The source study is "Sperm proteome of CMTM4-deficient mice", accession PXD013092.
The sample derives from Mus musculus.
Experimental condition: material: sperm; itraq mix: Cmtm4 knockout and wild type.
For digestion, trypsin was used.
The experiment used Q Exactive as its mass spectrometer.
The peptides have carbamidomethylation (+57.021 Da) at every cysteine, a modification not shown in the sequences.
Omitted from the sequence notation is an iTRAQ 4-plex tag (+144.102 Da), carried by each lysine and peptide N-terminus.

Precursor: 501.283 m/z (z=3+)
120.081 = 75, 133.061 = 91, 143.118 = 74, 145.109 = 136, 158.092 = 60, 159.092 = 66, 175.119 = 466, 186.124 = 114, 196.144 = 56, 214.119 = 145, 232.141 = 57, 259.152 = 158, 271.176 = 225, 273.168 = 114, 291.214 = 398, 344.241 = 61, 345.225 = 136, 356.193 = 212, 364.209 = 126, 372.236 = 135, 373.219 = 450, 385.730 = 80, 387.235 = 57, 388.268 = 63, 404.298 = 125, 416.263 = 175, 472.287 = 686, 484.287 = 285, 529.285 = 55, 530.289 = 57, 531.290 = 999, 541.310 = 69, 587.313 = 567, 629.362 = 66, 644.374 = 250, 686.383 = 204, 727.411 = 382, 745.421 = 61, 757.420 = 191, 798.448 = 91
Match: SLADLTAVDVPTR
Certainty: very high, 99%
Mods: only the fixed ones
Elemental formula: C62[13C]3H112N17[15N]O22
Cleavages seen: 11 of 12
Source protein: NADH dehydrogenase [ubiquinone] iron-sulfur protein 3, mitochondrial (Ndufs3, Q9DCT2)
Species: Mus musculus
Observed mass: 1500.827 Da
Order taken from the database: P11-T12
Ion assignments:
120.081 = 75 = n/a, 133.061 = 91 = n/a, 143.118 = 74 = n/a, 145.109 = 136 = intact tag, 158.092 = 60 = y1-NH3, 159.092 = 66 = n/a, 175.119 = 466 = y1, 186.124 = 114 = n/a, 196.144 = 56 = n/a, 214.119 = 145 = n/a, 232.141 = 57 = b1, 259.152 = 158 = n/a, 271.176 = 225 = n/a, 273.168 = 114 = n/a, 291.214 = 398 = n/a, 344.241 = 61 = n/a, 345.225 = 136 = b2, 356.193 = 212 = y3-NH3, 364.209 = 126 = n/a, 372.236 = 135 = n/a, 373.219 = 450 = y3, 385.730 = 80 = n/a, 387.235 = 57 = n/a, 388.268 = 63 = a3, 404.298 = 125 = n/a, 416.263 = 175 = b3, 472.287 = 686 = y4, 484.287 = 285 = n/a, 529.285 = 55 = n/a, 530.289 = 57 = n/a, 531.290 = 999 = b4, 541.310 = 69 = n/a, 587.313 = 567 = y5, 629.362 = 66 = n/a, 644.374 = 250 = b5, 686.383 = 204 = y6, 727.411 = 382 = b6-H2O, 745.421 = 61 = b6, 757.420 = 191 = y7, 798.448 = 91 = b7-H2O